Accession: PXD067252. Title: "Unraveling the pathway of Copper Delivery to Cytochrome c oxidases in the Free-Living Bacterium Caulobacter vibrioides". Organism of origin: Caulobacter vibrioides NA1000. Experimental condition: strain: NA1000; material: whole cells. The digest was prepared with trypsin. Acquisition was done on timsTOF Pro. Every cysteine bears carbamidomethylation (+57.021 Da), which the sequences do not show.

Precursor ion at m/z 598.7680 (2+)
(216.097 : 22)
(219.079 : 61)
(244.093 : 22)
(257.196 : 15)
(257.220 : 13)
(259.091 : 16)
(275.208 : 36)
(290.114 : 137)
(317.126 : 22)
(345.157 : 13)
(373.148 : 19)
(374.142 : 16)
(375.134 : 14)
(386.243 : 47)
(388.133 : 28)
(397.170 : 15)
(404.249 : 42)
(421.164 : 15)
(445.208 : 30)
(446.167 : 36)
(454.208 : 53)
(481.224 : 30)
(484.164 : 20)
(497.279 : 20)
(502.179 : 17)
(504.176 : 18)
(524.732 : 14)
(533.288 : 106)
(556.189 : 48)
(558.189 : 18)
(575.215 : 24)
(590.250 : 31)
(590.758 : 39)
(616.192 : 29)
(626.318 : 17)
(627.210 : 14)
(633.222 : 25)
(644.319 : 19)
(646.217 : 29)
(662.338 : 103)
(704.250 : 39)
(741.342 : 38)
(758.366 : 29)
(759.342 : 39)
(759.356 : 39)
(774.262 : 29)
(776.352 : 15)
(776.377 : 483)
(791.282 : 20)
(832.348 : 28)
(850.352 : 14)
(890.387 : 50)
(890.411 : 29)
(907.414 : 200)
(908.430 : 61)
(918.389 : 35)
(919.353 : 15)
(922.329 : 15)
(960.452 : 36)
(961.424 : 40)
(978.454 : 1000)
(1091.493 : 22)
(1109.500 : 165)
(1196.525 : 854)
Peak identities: 216.10 = NE-CO internal, 219.08 = b2, 244.09 = NE internal, 257.20 = y2-H2O, 259.09 = EE internal, 275.21 = y2, 290.11 = b3, 317.13 = AMN internal, 375.13 = MNE internal, 386.24 = y3-H2O, 388.13 = EEE internal, 404.25 = y3, 421.16 = b4, 445.21 = y7-H2O(2+), 446.17 = AMNE internal, 454.21 = y7(2+), 481.22 = y8-NH3(2+), 502.18 = NEEE internal, 504.18 = MNEE internal, 533.29 = y4, 590.25 = precursor-NH3(2+), 644.32 = y5-H2O, 662.34 = y5, 758.37 = y6-H2O, 759.36 = y6-NH3, 776.38 = y6, 890.39 = y7-NH3, 907.41 = y7, 922.33 = b8, 960.45 = y8-H2O, 961.42 = y8-NH3, 978.45 = y8, 1091.49 = y9-H2O, 1109.50 = y9, 1196.53 = precursor
Match: SMAMNEEEKK
Probability correct: 99%
PTMs: none
Molecular formula: C47H81N13O19S2
Theoretical neutral mass: 1195.5213 Da
Mass error: +0.1 ppm
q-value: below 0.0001
Organism: Caulobacter vibrioides